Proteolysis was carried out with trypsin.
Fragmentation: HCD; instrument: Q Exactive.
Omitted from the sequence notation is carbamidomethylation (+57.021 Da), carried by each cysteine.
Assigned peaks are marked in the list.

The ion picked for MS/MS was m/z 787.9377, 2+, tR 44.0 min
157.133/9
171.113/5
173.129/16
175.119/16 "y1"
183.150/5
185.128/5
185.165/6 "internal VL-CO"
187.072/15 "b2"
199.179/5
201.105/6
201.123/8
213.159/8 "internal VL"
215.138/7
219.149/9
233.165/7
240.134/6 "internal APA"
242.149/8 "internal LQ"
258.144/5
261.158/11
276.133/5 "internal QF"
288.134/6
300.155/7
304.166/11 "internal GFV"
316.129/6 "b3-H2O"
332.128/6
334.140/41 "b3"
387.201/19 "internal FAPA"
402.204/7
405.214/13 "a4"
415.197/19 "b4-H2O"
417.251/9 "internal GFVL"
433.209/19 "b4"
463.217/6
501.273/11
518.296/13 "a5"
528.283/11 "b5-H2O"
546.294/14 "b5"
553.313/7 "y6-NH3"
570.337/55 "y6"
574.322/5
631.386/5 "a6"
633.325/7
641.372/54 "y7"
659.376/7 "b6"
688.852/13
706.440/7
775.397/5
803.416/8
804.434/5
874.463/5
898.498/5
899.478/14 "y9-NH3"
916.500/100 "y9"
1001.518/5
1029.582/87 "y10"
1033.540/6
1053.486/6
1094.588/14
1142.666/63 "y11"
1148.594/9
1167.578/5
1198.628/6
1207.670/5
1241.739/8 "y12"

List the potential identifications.
* EGFVLLQFAPAAGVR - 99%

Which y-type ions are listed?
y1, y6, y7, y9, y10, y11 and y12.

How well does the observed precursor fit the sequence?
Since the calculated m/z is 787.9381, the error works out to -0.5 ppm.

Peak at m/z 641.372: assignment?
m/z 641.372 is assigned as y7, that is, the last 7 residues (APAAGVR), charge 1+.